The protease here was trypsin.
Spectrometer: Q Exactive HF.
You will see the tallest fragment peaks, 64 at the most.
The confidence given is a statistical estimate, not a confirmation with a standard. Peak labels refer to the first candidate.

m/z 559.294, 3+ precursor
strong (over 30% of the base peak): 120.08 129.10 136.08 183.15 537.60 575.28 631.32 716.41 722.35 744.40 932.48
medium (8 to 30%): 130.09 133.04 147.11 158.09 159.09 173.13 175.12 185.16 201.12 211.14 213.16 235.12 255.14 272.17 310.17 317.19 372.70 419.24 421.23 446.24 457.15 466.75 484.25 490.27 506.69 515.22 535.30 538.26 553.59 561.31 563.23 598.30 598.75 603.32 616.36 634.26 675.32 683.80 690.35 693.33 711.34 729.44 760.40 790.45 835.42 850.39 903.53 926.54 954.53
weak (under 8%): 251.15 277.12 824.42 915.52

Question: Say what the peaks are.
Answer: 175.12 [y(1) +R], 317.19 [y(3) +AA], 446.24 [y(4) +E], 575.28 [y(5) +E], 722.35 [y(6) +F], 835.42 [y(7) +I], 932.48 [y(8) +P], 466.75 [y(8)^2], 760.40 [y(13)^2], 484.25 [b(4)], 631.32 [b(5) +F], 744.40 [b(6) +L], 372.70 [b(6)^2], 421.23 [b(7)^2 +P], 954.53 [b(8) +I], 158.09 [y(1)-17], 824.42 [b(7)-17], 603.32 [a(5)], 716.41 [a(6)], 926.54 [a(8)], 183.15 [int. LP-28], 211.14 [int. LP], 277.12 [int. EF], 120.08 [imm F]

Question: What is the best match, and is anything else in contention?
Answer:
#1 RPTEFLPIFEEAAR | probable, 90%
Probably mixed in: HPFDLTLC[Carbamidomethyl]EAAFPR/3 at m/z 558.61, with 235.12 [b(2)], 272.17 [y(2)], 419.24 [y(3)], 490.27 [y(4)], 561.31 [y(5)], 690.35 [y(6)], 711.34 [b(6)], 850.39 [y(7)]